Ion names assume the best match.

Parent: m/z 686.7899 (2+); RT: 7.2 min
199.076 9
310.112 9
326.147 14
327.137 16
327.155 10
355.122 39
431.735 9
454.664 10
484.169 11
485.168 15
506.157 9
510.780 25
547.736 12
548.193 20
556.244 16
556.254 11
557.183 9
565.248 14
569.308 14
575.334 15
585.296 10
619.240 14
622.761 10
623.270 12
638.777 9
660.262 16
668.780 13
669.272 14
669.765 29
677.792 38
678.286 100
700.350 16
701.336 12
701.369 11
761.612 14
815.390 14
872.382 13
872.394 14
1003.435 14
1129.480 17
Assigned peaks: 569.308 -> y5, 700.350 -> y6 +M, 872.394 -> y8 +GD, 1129.480 -> y10 +QE, 565.248 -> y10(2+), 622.761 -> y11(2+) +D, 556.244 -> y10-18(2+), 355.122 -> b3-17, 484.169 -> b4-17, 548.193 -> b10-18(2+), 677.792 -> precursor-18(2+), 678.286 -> precursor-17(2+), 310.112 -> internal-DHG
Best match: QDQEGDMDHGLK
Est. probability: 90%
Mass error: -5.3 ppm
Protein: Microtubule-associated protein tau (Mapt, P10637)
Taxon: Mus musculus
Order not fixed by the main ion series: Q3-E4, G5-D6, D8-K12

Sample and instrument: Sample source (organism): Mus musculus. Experimental condition: material: cerebellum; extract: endogenous peptide extract. No protease was used to prepare these peptides. Analysis was carried out on timsTOF HT.